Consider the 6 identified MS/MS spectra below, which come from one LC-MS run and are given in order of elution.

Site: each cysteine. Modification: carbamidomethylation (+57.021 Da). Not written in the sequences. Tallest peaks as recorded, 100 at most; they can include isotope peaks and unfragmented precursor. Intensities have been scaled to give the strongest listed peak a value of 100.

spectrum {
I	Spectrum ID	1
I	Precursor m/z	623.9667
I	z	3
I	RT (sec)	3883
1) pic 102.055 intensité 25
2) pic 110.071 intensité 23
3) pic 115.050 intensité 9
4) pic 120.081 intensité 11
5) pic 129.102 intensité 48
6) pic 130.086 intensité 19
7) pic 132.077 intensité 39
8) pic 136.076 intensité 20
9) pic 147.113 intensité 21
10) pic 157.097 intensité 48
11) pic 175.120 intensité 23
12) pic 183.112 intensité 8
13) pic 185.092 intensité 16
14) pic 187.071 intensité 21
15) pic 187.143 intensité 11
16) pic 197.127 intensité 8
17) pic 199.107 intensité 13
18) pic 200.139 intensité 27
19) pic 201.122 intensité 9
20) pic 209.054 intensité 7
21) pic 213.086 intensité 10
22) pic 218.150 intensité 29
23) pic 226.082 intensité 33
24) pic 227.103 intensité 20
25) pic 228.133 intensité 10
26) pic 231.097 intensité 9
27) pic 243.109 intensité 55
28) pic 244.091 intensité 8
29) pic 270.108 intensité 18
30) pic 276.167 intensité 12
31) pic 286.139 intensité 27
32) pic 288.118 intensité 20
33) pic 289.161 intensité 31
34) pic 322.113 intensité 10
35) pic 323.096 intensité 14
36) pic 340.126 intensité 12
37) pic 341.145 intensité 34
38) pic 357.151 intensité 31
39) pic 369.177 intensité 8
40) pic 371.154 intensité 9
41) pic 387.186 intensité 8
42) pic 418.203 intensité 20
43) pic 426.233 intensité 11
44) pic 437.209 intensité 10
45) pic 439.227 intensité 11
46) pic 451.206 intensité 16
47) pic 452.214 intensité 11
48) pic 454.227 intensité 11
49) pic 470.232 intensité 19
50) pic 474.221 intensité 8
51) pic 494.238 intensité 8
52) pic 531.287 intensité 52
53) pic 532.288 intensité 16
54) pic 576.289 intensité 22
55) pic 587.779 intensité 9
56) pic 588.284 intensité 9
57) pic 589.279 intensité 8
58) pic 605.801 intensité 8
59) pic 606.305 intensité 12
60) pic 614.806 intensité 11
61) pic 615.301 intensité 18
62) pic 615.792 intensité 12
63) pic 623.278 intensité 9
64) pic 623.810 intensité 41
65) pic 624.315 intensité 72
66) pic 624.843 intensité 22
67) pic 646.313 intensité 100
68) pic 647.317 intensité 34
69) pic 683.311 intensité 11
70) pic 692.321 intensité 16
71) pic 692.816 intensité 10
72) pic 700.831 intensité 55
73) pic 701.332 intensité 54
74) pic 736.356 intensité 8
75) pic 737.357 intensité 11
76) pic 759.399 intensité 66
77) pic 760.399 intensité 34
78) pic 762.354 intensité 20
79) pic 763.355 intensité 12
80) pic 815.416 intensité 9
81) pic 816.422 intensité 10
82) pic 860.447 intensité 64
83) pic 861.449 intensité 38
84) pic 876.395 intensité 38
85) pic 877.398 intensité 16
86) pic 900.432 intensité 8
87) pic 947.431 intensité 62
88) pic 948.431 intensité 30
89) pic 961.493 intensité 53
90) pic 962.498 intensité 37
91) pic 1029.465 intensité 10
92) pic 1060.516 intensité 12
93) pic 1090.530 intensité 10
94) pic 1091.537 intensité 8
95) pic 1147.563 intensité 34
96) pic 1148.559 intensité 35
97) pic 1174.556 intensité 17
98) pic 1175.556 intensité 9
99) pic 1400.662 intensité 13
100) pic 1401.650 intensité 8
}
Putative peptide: NQNLPENIANGEHYTR [confident]
Modified residues: none
Theoretical neutral mass: 1868.8765 Da
Species: Mus musculus
Annotation: immonium E = 102.055; immonium H = 110.071; immonium Y = 136.076; y1 = 175.120; b2-17 = 226.082; b2 = 243.109; y2 = 276.167; b3-17 = 340.126; int. PEN = 341.145; b3 = 357.151; y3 = 439.227; int. NLPE = 454.227; b4 = 470.232; y8^2+ = 474.221; y4 = 576.289; y10^2+ = 587.779; y10^2+ isotope = 588.284; y12-17^2+ = 692.321; y12-17^2+ isotope = 692.816; y12^2+ = 700.831; y12^2+ isotope = 701.332; y6 = 762.354; y6 isotope = 763.355; y7 = 876.395; y7 isotope = 877.398; y8 = 947.431; y8 isotope = 948.431; y9 = 1060.516; b10-18 = 1090.530; b10-18 isotope = 1091.537; b11-18 = 1147.563; b11-18 isotope = 1148.559; y10 = 1174.556; y10 isotope = 1175.556; y12 = 1400.662
Likely interfering peptide: VGETTIDLENR [z=2] - b2 = 157.097; b3 = 286.139; y2 = 289.161; b4 = 387.186; y3 = 418.203; y4 = 531.287; y5 = 646.313; y6 = 759.399; y7 = 860.447; y8 = 961.493

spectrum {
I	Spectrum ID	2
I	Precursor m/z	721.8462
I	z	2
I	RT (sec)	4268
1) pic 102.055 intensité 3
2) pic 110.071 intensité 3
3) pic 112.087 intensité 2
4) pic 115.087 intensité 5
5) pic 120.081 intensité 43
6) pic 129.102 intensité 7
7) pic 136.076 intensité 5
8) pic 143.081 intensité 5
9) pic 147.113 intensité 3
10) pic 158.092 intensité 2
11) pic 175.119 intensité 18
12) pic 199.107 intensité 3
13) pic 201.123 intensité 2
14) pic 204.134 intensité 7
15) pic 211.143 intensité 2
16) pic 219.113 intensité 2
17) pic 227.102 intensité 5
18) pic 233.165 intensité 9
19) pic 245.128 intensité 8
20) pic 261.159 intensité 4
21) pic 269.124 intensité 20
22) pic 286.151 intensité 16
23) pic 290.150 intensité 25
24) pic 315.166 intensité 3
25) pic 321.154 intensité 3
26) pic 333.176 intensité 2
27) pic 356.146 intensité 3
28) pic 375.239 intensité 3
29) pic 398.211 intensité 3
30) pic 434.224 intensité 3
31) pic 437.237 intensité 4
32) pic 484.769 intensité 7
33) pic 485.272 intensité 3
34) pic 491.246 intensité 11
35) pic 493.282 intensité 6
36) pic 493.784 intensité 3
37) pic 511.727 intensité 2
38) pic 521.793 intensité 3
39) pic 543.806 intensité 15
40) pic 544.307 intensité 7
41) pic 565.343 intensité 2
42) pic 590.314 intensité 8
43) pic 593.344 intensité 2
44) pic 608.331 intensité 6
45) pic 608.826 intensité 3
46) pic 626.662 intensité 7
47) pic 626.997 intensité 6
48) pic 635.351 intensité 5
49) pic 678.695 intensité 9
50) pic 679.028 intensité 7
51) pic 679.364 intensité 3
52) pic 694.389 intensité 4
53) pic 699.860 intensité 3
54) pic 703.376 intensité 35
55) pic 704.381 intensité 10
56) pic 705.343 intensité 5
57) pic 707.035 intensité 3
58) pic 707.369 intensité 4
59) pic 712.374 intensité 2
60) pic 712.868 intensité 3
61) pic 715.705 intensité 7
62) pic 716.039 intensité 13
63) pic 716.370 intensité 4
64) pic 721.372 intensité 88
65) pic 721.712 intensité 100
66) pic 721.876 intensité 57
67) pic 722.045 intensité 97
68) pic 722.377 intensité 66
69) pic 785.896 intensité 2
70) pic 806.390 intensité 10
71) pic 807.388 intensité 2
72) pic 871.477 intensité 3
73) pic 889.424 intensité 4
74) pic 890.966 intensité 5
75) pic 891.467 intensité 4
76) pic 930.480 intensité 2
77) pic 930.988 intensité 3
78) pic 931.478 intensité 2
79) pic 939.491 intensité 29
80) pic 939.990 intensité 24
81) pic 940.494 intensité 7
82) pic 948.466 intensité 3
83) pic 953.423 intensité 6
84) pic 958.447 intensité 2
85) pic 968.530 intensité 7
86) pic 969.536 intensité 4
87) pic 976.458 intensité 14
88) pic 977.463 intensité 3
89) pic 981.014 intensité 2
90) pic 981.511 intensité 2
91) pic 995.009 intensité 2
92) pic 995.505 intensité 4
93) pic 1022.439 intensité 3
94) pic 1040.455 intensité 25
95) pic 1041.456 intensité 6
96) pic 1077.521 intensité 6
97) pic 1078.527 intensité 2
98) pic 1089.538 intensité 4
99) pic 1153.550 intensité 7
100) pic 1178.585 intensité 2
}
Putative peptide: AAFLSM[+15.9949]TDVGTEGK [confident]
Modified residues: oxidation on M6
Theoretical neutral mass: 1441.6759 Da
Species: Mus musculus
Annotation: immonium E = 102.055; a2 = 115.087; immonium F = 120.081; y1-18 = 129.102; b2 = 143.081; y1 = 147.113; y2 = 204.134; b3 = 290.150; y3-18 = 315.166; y3 = 333.176; y4 = 434.224; y5 = 491.246; y10-18^2+ = 511.727; y6 = 590.314; y7 = 705.343; y8 = 806.390; y8 isotope = 807.388; y9-64 = 889.424; y9 = 953.423; y10-64 = 976.458; y10-64 isotope = 977.463; y10-18 = 1022.439; y10 = 1040.455; y10 isotope = 1041.456; y11-64 = 1089.538; y11 = 1153.550

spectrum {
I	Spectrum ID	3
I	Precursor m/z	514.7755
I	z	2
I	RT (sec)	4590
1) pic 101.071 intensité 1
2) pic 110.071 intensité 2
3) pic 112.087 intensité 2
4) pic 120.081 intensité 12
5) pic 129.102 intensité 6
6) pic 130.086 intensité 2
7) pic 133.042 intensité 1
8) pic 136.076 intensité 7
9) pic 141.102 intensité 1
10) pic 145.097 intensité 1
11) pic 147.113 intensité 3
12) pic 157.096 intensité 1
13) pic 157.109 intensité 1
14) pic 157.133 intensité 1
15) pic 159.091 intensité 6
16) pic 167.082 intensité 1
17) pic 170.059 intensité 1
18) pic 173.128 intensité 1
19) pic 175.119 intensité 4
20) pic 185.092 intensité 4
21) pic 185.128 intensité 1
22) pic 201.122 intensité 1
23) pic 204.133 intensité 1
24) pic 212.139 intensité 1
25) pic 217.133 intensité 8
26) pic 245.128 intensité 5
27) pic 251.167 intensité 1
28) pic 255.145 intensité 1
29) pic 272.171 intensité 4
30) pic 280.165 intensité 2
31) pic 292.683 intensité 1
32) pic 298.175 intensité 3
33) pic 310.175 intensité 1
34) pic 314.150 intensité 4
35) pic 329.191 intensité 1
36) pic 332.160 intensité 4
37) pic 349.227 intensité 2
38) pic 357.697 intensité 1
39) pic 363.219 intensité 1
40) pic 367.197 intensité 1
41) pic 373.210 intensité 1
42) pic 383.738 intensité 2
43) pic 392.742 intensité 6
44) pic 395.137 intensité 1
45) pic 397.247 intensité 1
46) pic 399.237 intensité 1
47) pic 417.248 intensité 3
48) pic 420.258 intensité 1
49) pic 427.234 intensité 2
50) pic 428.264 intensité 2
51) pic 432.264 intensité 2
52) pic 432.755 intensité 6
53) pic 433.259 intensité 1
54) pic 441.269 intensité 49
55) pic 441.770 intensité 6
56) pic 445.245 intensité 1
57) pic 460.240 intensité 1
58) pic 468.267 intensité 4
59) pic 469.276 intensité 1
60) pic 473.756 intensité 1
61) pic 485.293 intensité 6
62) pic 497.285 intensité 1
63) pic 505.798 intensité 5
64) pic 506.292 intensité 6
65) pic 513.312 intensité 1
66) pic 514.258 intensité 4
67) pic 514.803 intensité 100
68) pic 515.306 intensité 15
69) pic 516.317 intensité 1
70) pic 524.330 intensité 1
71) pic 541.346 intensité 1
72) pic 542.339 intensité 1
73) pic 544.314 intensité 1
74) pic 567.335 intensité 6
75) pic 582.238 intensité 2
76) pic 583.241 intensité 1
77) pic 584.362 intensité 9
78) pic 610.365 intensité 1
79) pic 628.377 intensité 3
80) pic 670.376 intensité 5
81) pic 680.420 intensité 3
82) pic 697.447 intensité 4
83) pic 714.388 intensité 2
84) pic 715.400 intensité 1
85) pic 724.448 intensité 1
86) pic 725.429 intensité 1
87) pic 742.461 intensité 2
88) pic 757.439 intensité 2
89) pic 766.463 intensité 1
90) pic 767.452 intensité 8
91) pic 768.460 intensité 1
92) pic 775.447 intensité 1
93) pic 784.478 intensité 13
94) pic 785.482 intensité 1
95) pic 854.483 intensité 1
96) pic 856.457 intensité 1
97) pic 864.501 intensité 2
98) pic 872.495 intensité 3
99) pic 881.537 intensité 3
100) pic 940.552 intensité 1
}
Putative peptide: ATWPLSPEK [probable]
Modified residues: none
Theoretical neutral mass: 1027.5338 Da
Species: Mus musculus
Annotation: y1-18 = 129.102; y1-17 = 130.086; a2 = 145.097; y1 = 147.113; immonium W = 159.091; y3 = 373.210; y4 = 460.240; y6 = 670.376; y7 = 856.457

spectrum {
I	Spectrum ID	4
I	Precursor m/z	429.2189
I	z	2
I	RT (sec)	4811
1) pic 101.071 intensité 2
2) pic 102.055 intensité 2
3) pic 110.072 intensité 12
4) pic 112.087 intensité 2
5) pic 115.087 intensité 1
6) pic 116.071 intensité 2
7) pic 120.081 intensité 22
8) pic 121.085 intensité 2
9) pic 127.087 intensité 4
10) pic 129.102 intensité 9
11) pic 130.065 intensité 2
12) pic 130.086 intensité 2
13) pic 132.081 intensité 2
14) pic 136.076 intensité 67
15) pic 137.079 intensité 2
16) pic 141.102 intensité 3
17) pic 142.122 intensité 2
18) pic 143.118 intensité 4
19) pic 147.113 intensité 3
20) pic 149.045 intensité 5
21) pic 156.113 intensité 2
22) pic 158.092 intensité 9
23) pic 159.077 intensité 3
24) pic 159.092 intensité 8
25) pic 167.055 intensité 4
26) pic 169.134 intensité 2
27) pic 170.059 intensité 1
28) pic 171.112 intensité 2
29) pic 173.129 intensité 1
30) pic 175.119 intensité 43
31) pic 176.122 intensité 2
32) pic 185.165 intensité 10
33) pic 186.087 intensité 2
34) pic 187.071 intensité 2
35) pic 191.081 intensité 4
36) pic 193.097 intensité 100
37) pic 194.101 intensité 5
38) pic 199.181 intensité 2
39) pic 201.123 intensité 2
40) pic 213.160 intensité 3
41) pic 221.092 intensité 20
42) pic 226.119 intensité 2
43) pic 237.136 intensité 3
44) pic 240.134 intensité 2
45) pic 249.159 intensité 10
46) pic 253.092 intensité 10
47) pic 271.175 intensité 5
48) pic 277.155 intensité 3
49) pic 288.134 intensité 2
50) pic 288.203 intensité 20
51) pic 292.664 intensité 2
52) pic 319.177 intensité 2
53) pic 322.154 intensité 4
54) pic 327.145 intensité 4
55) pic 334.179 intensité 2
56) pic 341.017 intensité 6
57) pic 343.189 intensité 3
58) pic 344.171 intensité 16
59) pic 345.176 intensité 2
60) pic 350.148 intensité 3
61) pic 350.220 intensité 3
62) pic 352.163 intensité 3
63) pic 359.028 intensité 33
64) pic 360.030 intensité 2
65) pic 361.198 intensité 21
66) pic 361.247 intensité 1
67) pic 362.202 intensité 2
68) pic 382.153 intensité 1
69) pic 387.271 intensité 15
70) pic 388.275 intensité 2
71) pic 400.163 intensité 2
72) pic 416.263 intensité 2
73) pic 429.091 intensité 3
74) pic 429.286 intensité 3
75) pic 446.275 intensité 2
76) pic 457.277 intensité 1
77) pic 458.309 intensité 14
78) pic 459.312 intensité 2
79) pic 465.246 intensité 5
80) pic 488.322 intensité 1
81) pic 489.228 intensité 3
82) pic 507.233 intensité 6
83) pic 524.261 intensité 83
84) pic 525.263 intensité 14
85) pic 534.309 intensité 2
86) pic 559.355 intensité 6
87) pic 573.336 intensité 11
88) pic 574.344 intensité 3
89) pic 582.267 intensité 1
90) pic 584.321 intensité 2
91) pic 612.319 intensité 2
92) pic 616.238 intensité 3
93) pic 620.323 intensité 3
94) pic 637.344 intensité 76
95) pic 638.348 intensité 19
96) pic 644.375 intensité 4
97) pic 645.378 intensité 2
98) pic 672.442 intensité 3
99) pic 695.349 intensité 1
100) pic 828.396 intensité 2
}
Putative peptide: DVHIAM[+15.9949]R [probable]
Modified residues: oxidation on M6
Theoretical neutral mass: 856.4225 Da
Species: Mus musculus
Annotation: immonium H = 110.072; immonium R-17 = 112.087; y1-17 = 158.092; y1 = 175.119; y1 isotope = 176.122; y2 = 322.154; b3 = 352.163; b4 = 465.246

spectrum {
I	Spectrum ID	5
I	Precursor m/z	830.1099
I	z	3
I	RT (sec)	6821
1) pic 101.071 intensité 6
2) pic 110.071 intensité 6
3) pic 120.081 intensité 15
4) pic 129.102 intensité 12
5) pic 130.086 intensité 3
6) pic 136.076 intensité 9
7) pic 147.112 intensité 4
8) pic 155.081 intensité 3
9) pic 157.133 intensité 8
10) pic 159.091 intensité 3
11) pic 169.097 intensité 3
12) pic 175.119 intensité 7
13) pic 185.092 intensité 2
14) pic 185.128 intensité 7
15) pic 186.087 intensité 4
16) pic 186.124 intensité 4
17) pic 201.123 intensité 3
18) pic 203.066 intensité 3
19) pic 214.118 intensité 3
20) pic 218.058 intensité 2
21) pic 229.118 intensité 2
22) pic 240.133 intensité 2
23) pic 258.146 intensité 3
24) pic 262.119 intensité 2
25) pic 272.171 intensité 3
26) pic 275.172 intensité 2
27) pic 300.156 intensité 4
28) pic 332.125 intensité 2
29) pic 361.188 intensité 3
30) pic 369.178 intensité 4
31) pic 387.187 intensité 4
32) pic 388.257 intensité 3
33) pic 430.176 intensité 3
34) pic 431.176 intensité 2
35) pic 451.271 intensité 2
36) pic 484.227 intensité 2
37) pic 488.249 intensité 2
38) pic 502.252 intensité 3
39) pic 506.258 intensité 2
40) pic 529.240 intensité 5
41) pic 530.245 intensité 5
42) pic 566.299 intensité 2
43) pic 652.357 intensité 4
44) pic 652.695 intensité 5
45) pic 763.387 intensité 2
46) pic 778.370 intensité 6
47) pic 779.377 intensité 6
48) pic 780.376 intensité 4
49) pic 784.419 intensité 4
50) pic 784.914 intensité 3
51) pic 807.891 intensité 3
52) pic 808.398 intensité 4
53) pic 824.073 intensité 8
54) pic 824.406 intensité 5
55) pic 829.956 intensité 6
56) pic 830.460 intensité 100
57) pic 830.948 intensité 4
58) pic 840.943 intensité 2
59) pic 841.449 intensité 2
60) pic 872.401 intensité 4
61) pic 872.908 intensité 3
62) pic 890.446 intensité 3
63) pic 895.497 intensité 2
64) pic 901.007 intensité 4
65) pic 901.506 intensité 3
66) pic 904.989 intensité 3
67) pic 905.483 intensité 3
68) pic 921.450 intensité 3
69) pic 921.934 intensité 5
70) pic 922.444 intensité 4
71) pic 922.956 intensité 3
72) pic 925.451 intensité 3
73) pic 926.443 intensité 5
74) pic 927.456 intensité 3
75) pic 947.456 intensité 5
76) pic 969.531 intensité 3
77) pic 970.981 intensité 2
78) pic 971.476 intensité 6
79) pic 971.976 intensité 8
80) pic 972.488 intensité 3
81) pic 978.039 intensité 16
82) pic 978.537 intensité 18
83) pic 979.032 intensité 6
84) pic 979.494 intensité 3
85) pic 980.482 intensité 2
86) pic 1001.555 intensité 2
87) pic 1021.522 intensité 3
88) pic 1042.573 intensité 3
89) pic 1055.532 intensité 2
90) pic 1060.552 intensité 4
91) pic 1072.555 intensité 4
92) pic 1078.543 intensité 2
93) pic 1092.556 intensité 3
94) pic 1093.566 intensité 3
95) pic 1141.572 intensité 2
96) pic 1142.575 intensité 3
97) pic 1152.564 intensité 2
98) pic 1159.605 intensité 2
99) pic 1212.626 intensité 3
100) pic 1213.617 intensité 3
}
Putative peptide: ALDSFPGPPKHWLFGHALEIQK [confident]
Modified residues: none
Theoretical neutral mass: 2487.3063 Da
Species: Mus musculus
Annotation: immonium Q = 101.071; immonium H = 110.071; immonium F = 120.081; y1-18 = 129.102; y1-17 = 130.086; y1 = 147.112; a2 = 157.133; immonium W = 159.091; b2 = 185.128; y2-17 = 258.146; y2 = 275.172; b3 = 300.156; b4-18 = 369.178; b4 = 387.187; y3 = 388.257; y8 = 895.497; y15^2+ = 901.007; y15^2+ isotope = 901.506; b17-17^2+ = 921.450; y17-17^2+ = 969.531; y17^2+ = 978.039; y17^2+ isotope = 978.537; y17^2+ 2nd isotope = 979.032; y9 = 1042.573

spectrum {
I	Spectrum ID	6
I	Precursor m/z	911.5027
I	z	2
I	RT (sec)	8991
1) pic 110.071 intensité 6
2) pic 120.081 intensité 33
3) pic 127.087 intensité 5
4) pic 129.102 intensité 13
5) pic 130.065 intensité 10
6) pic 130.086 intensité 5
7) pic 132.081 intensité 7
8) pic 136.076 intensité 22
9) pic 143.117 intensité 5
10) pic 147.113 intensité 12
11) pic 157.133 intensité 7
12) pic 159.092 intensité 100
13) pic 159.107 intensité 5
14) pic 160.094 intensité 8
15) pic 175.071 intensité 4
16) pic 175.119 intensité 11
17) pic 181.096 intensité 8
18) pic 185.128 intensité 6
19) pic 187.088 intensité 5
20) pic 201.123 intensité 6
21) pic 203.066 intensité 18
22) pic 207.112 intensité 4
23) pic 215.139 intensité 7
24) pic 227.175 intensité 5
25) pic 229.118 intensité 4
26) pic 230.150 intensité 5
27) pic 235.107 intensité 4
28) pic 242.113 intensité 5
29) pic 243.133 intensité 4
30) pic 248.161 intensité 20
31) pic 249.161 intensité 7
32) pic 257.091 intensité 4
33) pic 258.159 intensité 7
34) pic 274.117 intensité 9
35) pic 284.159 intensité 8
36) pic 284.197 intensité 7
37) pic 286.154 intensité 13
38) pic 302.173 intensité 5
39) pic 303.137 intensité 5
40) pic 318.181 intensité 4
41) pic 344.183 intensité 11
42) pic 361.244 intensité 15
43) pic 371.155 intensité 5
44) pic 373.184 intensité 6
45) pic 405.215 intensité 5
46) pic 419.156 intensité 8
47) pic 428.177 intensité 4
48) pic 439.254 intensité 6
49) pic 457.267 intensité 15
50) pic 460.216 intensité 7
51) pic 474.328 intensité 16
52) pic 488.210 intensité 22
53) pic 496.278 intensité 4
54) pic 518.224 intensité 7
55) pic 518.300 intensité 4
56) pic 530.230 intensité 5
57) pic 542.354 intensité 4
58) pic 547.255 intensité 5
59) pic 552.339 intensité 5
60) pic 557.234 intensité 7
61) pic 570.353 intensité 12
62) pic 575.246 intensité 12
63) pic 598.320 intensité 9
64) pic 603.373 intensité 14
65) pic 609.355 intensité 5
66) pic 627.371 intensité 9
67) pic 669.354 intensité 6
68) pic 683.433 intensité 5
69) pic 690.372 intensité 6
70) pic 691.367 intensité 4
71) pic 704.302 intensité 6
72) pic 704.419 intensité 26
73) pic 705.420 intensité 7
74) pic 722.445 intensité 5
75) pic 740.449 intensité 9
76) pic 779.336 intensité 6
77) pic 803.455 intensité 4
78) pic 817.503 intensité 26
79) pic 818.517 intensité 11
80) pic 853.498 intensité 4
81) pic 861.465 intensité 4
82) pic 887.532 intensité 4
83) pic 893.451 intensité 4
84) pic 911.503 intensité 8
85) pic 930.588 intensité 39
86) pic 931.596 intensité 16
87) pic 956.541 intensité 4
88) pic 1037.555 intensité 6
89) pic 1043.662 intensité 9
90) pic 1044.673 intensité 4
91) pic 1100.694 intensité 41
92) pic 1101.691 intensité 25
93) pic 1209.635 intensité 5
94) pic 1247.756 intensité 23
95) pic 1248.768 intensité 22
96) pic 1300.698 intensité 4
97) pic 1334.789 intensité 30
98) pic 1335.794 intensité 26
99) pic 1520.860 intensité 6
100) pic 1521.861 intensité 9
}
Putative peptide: SDVWSFGILLTELITK [confident]
Modified residues: none
Theoretical neutral mass: 1820.9924 Da
Species: Mus musculus
Annotation: immonium F = 120.081; y1-18 = 129.102; y1-17 = 130.086; y1 = 147.113; immonium W = 159.092; immonium W isotope = 160.094; a2 = 175.071; b2 = 203.066; int. SF-28 = 207.112; int. LT = 215.139; int. IL = 227.175; y2-18 = 230.150; int. SF = 235.107; int. EL = 243.133; y2 = 248.161; y2 isotope = 249.161; int. VW-28 = 258.159; int. WS = 274.117; int. GIL = 284.197; int. VW = 286.154; int. FGI = 318.181; int. LTE = 344.183; y3 = 361.244; int. SFGI = 405.215; int. LLTE = 457.267; a4 = 460.216; y4 = 474.328; b4 = 488.210; a5 = 547.255; b5-18 = 557.234; b5 = 575.246; y5 = 603.373; b6-18 = 704.302; y6 = 704.419; y6 isotope = 705.420; b7 = 779.336; y7 = 817.503; p^2+ = 911.503; y8 = 930.588; y8 isotope = 931.596; y9 = 1043.662; y9 isotope = 1044.673; y10 = 1100.694; y10 isotope = 1101.691; y11 = 1247.756; y11 isotope = 1248.768; y12 = 1334.789; y12 isotope = 1335.794; y13 = 1520.860; y13 isotope = 1521.861

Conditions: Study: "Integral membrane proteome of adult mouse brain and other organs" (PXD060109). Organism of origin: Mus musculus. Experimental condition: genotype: wild type; material: lung; extract: integral membrane fraction (carbonate-extracted); time: adult. Cleaved with trypsin.